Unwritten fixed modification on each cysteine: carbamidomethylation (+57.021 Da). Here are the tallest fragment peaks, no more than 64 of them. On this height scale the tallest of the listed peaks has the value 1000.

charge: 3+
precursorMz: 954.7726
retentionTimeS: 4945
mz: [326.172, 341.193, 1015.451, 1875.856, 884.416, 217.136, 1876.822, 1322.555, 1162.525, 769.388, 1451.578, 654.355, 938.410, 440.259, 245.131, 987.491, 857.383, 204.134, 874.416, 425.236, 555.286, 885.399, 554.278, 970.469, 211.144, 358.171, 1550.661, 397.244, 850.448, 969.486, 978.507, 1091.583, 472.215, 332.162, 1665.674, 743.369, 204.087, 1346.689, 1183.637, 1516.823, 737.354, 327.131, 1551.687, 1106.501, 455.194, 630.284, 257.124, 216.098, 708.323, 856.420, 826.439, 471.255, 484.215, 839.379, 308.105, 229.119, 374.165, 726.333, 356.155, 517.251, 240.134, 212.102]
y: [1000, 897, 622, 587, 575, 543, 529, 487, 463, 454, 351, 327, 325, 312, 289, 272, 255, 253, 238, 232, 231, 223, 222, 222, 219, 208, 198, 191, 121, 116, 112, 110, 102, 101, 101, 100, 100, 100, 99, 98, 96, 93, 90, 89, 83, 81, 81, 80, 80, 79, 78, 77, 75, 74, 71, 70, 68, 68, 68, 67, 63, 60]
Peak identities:
204.134	y2
211.144	internal IP
216.098	internal NT
217.136	a2
229.119	internal LD
245.131	b2
257.124	internal QQ
308.105	internal CF
326.172	internal PLD
332.162	b3
341.193	y3
358.171	internal TQQ
374.165	internal SANT
425.236	internal PLDV
440.259	y4
471.255	internal TQQI
472.215	internal NTQQ
517.251	b5
554.278	internal PLDVE
555.286	y5
654.355	y6
769.388	y7
857.383	b8-NH3
874.416	b8
884.416	y8
938.410	y16++
969.486	b9-H2O
970.469	b9-NH3
987.491	b9
1015.451	y9
1162.525	y10
1322.555	y11
1451.578	y12
1550.661	y13
1665.674	y14
1875.856	y16
Candidates: {"LMSANTQQIPLDVECFMDDVDVHGK": 0.99}
Elemental formula: C121H192N32O42S3; Calculated mass: 2861.3034 Da; Precursor mass error: -2.6 ppm; Explained intensity: 78%; Cleavages seen: 18 of 24; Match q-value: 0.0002; From protein: Uncharacterized protein (DPMN_113168, A0A9D4KHY8); Species: Dreissena polymorpha; Precursor neutral mass: 2861.296 Da; Order not shown by the fragments: L1-M2, A4-N5, T6-Q8, P10-L11, G24-K25

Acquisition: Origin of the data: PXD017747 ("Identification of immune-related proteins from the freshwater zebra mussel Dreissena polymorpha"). Material from Dreissena polymorpha was analysed. The digest was prepared with trypsin. Source instrument: Q Exactive HF.